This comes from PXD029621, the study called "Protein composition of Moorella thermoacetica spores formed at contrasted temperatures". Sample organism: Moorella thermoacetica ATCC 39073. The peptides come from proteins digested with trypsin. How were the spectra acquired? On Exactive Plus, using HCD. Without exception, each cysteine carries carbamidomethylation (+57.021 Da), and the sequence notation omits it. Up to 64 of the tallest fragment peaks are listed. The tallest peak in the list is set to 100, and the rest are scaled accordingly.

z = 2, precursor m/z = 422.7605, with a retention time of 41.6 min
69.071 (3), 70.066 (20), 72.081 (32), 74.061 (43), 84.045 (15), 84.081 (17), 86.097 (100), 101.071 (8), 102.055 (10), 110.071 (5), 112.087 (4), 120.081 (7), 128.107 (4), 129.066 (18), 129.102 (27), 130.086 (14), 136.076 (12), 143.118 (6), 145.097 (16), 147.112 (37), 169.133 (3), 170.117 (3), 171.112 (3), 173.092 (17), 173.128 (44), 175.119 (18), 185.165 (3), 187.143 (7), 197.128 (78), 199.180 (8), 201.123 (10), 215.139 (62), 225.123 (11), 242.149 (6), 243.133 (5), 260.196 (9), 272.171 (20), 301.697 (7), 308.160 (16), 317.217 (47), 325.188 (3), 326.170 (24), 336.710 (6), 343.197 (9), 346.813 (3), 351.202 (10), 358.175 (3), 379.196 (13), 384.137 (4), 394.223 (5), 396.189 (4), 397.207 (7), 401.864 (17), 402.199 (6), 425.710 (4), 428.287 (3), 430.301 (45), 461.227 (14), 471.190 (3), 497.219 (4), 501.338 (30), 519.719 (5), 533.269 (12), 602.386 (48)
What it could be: {"EITALGLK": "almost certain, 99%"}
Modifications: none; Elemental formula: C38H69N9O12; Mass error: -0.1 ppm; Share of listed intensity explained: 58%; Bonds covered: 6 of 7; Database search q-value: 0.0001; Measured neutral mass: 843.506 Da; Stretches of unproven order: E1-I2
Ion assignments:
imm(T): 74.06
imm(E-H2O): 84.05
imm(K-NH3): 84.08
imm(L/I): 86.10
a1: 102.06
y1-H2O: 129.10
y1-NH3: 130.09
int(LG-CO): 143.12
int(TA-CO): 145.10
y1: 147.11
int(LG): 171.11
int(TA): 173.09
a2: 215.14
b2-H2O: 225.12
int(ALG): 242.15
b2: 243.13
y2: 260.20
y6^2+: 301.70
y3: 317.22
b3-H2O: 326.17
int(TALG): 343.20
b4-H2O: 397.21
y4: 430.30
y5: 501.34
y6: 602.39